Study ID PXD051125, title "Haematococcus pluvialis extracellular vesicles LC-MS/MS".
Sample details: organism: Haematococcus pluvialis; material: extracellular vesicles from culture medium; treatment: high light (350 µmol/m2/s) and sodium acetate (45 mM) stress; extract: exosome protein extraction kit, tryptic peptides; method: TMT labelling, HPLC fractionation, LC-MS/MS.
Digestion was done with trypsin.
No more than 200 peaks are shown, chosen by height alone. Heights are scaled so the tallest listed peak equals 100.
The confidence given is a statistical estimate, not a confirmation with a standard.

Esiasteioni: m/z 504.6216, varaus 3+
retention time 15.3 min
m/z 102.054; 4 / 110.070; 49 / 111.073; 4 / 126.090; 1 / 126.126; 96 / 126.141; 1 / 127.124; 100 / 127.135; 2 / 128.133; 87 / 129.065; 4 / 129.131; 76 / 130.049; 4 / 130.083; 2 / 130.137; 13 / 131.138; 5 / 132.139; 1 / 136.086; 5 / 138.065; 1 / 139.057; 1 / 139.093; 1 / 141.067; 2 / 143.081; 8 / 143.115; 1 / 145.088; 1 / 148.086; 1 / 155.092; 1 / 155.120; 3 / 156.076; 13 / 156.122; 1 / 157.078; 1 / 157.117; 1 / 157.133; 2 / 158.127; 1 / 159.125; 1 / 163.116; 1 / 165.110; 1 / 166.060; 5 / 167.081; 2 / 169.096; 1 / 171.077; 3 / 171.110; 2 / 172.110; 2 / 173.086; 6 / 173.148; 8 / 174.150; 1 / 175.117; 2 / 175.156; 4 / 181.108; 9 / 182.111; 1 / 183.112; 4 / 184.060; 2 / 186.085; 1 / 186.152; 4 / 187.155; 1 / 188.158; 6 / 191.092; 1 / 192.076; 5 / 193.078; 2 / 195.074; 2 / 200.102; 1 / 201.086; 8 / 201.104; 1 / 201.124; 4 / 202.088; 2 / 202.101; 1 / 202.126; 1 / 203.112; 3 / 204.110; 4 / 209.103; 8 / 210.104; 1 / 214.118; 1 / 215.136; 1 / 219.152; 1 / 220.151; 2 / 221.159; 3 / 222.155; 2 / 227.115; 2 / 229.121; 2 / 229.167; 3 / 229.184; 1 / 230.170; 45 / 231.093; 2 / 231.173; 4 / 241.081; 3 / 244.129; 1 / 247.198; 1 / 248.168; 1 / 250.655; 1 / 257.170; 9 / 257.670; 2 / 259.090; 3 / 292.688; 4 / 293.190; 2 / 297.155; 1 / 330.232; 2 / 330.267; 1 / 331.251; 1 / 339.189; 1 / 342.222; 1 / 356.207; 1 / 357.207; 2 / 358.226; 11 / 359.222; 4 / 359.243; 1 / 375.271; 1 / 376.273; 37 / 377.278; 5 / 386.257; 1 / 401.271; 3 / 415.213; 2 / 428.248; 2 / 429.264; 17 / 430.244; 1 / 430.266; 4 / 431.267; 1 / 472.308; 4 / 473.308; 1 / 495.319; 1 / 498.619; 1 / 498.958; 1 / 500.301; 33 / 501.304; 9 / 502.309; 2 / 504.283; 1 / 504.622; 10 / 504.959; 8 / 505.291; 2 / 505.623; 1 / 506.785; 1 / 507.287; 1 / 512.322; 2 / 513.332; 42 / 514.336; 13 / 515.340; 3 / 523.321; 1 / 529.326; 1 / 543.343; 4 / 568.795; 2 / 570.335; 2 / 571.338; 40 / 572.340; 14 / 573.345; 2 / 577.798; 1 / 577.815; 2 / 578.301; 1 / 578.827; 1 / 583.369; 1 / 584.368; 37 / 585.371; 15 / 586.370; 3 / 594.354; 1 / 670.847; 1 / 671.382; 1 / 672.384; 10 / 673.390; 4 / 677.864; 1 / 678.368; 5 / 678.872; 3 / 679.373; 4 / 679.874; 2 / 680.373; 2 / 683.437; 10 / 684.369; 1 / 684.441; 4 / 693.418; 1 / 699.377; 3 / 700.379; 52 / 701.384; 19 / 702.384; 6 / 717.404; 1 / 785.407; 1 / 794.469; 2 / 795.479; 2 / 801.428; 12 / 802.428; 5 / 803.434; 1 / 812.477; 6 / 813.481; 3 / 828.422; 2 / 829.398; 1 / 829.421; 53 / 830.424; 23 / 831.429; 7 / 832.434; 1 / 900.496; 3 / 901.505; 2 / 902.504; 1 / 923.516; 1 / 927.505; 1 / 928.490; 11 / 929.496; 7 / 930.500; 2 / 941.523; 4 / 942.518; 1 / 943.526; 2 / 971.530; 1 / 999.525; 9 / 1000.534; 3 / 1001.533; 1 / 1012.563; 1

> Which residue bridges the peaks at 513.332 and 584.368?
They sit 71.036 apart, and that matches alanine (A) (residue mass 71.037).

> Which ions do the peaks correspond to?
immonium E 102.054; immonium H 110.070; immonium H M+1 111.073; tag reporter 126.126; tag reporter 127.124; tag reporter 127.135; tag reporter 128.133; tag reporter 129.131; tag reporter 130.137; tag reporter 131.138; int. AA 143.081; int. VA 171.110; int. AH-CO 181.108; int. AH-CO M+1 182.111; int. AE 201.086; int. AE M+1 202.088; int. AH 209.103; int. AH M+1 210.104; int. AAA 214.118; intact tag 230.170; intact tag M+1 231.173; int. EE-H2O 241.081; y2^2 257.170; y2^2 M+1 257.670; int. EE 259.090; y3^2 292.688; y3^2 M+1 293.190; a1 330.232; y4^2 342.222; b1 358.226; y1 376.273; y1 M+1 377.278; a2 401.271; b2 429.264; b2 M+1 430.266; b2 M+2 431.267; a3 472.308; a3 M+1 473.308; y2-H2O 495.319; p-H2O^3 498.619; p-H2O^3 M+1 498.958; b3 500.301; b3 M+1 501.304; b3 M+2 502.309; p^3 504.622; p^3 M+1 504.959; p^3 M+2 505.291; p^3 M+3 505.623; y7^2 506.785; y7^2 M+1 507.287; y2 513.332; y2 M+1 514.336; y2 M+2 515.340; a4 543.343; b9^2 568.795; b4 571.338; b4 M+1 572.340; b4 M+2 573.345; y9^2 577.815; y3 584.368; y3 M+1 585.371; y3 M+2 586.370; a5 672.384; a5 M+1 673.390; y4 683.437; y4 M+1 684.441; b5 700.379; b5 M+1 701.384; b5 M+2 702.384; y5-H2O 794.469; a6 801.428; a6 M+1 802.428; a6 M+2 803.434; y5 812.477; y5 M+1 813.481; b6 829.421; b6 M+1 830.424; b6 M+2 831.429; b6 M+3 832.434; a7 900.496; a7 M+1 901.505; a7 M+2 902.504; y6-H2O 923.516; b7 928.490; b7 M+1 929.496; b7 M+2 930.500; y6 941.523; a8 971.530; b8 999.525; b8 M+1 1000.534; b8 M+2 1001.533; y7 1012.563

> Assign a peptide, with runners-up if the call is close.
[TMT6plex]-QAAAEEVAHK[TMT6plex], probability 0.99

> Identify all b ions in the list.
b1, b2, b3, b4, b5, b6, b7, b8 and b9.

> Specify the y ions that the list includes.
y1, y2, y3, y4, y5, y6, y7 and y9.

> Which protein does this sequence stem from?
3-oxoacyl-[acyl-carrier-protein] reductase (HaLaN_12876, A0A699Z1P2, Haematococcus lacustris), residues 86 to 95 (not unique: other genes encoding it, 1).

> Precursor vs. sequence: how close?
The calculated value is m/z 504.6243, and the resulting error is -5.3 ppm.